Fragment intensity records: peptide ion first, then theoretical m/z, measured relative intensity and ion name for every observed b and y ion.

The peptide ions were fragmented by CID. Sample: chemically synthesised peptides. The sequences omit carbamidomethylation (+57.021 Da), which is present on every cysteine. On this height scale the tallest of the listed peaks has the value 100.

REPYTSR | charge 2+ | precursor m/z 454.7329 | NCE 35
175.12 40 y1
262.15 12 y2
286.15 26 b2
312.16 8 y5²⁺
324.16 9 b5²⁺
363.20 6 y3
367.68 21 b6²⁺
376.68 100 y6²⁺
383.20 58 b3
526.26 16 y4
546.27 46 b4
623.31 79 y5
647.31 18 b5
734.35 48 b6
752.36 38 y6

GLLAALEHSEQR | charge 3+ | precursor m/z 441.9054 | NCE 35
152.09 1 y2²⁺
171.11 7 b2
175.12 1 y1
216.61 1 y3²⁺
260.13 1 y4²⁺
284.20 7 b3
303.18 1 y2
328.66 1 y5²⁺
355.23 5 b4
393.18 3 y6²⁺
403.23 2 b8²⁺
426.27 2 b5
432.22 2 y3
449.72 3 y7²⁺
485.24 15 y8²⁺
519.25 1 y4
520.76 49 y9²⁺
539.36 2 b6
577.30 100 y10²⁺
633.84 1 y11²⁺
656.31 1 y5
668.40 1 b7
785.35 1 y6
805.46 1 b8
892.49 1 b9
898.44 1 y7
969.47 1 y8

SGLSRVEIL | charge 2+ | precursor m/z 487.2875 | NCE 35
145.06 1 b2
245.19 23 y2
258.14 4 b3
315.20 1 y5²⁺
345.18 2 b4
365.20 9 b7²⁺
374.23 4 y3
415.26 13 y7²⁺
421.74 100 b8²⁺
443.77 1 y8²⁺
473.30 4 y4
501.28 7 b5
600.35 9 b6
629.40 3 y5
716.43 19 y6
729.39 61 b7
829.51 2 y7
842.47 55 b8
886.54 1 y8